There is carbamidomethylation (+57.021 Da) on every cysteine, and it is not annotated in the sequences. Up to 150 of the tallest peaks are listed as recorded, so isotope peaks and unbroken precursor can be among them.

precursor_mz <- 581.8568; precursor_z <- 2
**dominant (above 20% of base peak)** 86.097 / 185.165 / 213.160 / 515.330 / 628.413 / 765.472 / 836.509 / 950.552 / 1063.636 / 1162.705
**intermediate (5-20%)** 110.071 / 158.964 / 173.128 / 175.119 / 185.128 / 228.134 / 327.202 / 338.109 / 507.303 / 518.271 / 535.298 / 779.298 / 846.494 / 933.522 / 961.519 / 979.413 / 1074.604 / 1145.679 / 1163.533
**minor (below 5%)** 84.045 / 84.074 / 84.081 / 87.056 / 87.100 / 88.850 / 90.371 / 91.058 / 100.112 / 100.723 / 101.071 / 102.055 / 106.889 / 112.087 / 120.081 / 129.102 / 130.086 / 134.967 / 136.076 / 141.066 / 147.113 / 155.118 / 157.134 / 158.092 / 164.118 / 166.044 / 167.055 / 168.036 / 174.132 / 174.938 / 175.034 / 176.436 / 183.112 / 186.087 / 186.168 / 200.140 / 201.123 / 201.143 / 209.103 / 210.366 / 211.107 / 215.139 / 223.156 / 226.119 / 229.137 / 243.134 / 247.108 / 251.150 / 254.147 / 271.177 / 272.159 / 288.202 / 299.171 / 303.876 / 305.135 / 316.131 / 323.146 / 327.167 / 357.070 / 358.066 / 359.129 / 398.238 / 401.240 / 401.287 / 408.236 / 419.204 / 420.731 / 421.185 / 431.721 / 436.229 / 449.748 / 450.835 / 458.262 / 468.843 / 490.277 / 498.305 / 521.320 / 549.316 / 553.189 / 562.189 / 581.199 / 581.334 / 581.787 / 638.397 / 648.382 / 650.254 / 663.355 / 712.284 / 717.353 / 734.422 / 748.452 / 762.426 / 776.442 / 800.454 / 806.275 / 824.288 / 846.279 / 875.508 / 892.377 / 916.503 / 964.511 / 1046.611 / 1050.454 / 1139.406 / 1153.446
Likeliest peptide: VLNAHINIIR - confident, 99%
Theoretical neutral mass: 1161.6982 Da | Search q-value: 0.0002 | Neutral mass: 1161.699 Da
Peak assignments: imm L/I 86.097, imm N 87.056, imm L/I isotope 87.100, imm H 110.071, imm R-NH3 112.087, y1-NH3+ 158.092, y1+ 175.119, a2+ 185.165, internal-NA 186.087, a2+ isotope 186.168, internal-LN-CO 200.140, internal-AH 209.103, b2+ 213.160, internal-HI-CO 223.156, internal-LN 228.134, internal-LN isotope 229.137, internal-HI 251.150, y2-NH3+ 271.177, y2+ 288.202, internal-LNA 299.171, internal-NAH 323.146, b3+ 327.202, b4+ 398.238, y3+ 401.287, internal-LNAH 436.229, y4-NH3+ 498.305, a5+ 507.303, y4+ 515.330, b5-NH3+ 518.271, b5+ 535.298, y5+ 628.413, b6+ 648.382, a7+ 734.422, y6-NH3+ 748.452, b7+ 762.426, y6+ 765.472, y7+ 836.509, b8+ 875.508, y8-NH3+ 933.522, y8+ 950.552, y9-NH3+ 1046.611, y9+ 1063.636, precursor+ 1162.705

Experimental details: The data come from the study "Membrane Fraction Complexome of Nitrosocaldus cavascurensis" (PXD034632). The sample derives from Candidatus Nitrosocaldus cavascurensis. Sample conditions: material: cell membrane fraction; medium: freshwater medium with 1 mM ammonium chloride and 1 mM pyruvate; setting: bioreactor batch culture at 68 °C, pH 7.0; extract: n-dodecyl-beta-D-maltoside solubilized membrane proteins, blue-native PAGE gel bands. The peptides come from proteins digested with trypsin. Instrument: Q Exactive HF. Charge deconvolution was applied to those fragments whose charge was readable.